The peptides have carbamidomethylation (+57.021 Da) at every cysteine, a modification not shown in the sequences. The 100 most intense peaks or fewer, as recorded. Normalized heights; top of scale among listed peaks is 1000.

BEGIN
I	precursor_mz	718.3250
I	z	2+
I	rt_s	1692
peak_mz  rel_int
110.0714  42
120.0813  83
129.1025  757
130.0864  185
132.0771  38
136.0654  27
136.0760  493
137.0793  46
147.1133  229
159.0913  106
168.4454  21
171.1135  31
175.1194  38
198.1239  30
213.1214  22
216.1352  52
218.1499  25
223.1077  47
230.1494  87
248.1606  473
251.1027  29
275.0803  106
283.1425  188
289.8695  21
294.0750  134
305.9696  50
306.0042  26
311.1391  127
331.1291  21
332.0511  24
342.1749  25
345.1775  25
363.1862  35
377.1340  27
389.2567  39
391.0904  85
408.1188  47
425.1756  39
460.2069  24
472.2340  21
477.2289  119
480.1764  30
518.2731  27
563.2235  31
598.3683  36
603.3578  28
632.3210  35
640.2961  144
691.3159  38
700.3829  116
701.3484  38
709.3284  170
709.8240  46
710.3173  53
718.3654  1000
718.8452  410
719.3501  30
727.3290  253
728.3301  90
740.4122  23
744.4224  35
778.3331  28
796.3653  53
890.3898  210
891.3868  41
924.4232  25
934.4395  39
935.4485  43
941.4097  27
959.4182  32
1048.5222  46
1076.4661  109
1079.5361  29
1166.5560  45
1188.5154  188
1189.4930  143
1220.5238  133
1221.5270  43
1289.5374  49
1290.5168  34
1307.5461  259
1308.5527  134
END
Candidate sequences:
1) KSGSWYSYNDTK (secure, 99%)
PTMs: none; Molecular formula: C64H90N16O22; Precursor error: -4.3 ppm; Backbone bonds with an ion: 10 of 11; Protein match: Protein RecA (recA, Q18BJ4); Location: 287-298; Species: Clostridioides difficile; Residues the ladder does not order: G3-S4
Peak assignments: 129.1025 y1-H2O, 130.0864 y1-NH3, 136.0760 immonium Y, 137.0793 immonium Y 13C, 147.1133 y1, 159.0913 immonium W, 198.1239 b2-H2O, 216.1352 b2, 223.1077 internal YS-CO, 230.1494 y2-H2O, 248.1606 y2, 251.1027 internal YS, 342.1749 b4-H2O, 345.1775 y3-H2O, 363.1862 y3, 460.2069 y4-NH3, 477.2289 y4, 480.1764 internal SYND, 640.2961 y5, 691.3159 b6-H2O, 709.3284 b6, 727.3290 y6, 728.3301 y6 13C, 796.3653 b7, 890.3898 y7, 891.3868 y7 13C, 941.4097 b8-H2O, 959.4182 b8, 1076.4661 y8, 1188.5154 b10, 1220.5238 y10, 1221.5270 y10 13C, 1289.5374 b11, 1290.5168 y11-NH3, 1307.5461 y11, 1308.5527 y11 13C

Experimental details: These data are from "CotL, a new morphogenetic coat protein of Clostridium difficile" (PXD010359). The analysed material came from Clostridioides difficile 630. Experimental condition: strain: 630; material: spores; extract: total spore proteins, urea 8 M. The protease here was trypsin. Note that the data were acquired on Q Exactive HF with HCD fragmentation.